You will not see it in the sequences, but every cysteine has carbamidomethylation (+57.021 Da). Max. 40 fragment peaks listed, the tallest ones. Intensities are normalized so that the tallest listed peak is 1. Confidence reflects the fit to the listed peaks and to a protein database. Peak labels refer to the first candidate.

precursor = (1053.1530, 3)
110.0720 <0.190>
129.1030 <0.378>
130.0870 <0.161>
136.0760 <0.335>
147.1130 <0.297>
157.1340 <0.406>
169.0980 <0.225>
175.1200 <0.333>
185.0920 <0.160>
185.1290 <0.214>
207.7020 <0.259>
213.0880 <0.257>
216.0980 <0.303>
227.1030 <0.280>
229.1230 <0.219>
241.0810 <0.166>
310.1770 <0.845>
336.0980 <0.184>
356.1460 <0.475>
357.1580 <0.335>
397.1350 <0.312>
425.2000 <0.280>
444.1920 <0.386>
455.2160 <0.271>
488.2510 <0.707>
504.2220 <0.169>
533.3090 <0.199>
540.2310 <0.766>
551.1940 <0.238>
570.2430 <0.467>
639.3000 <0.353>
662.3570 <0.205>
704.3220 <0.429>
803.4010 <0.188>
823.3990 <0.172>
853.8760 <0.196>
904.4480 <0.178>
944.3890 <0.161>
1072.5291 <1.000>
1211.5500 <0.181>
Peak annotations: y1 175.1200; internal PEE 356.1460; internal PEEV 455.2160; y4 488.2510; internal PEEVD 570.2430; y6 704.3220; y7 803.4010; b8-H3PO4 823.3990; y8 904.4480; y10 1072.5291
Assignment: T(+79.97)APEEVDVPASPVVEVEEQPATVSEPSER [55%]; else TAPEEVDVPAS(+79.97)PVVEVEEQPATVSEPSER [35%]
The fragments leave the site open.
Source protein: Involucrin repeat protein (NCU02793, V5IRA6)
Protein positions: 7758-7786
Organism: Neurospora crassa
Measured neutral mass: 3156.437 Da

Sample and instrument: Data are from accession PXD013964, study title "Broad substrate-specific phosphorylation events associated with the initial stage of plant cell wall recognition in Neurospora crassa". Organism of origin: Neurospora crassa. For digestion, trypsin was used. Note that the instrument was Q Exactive.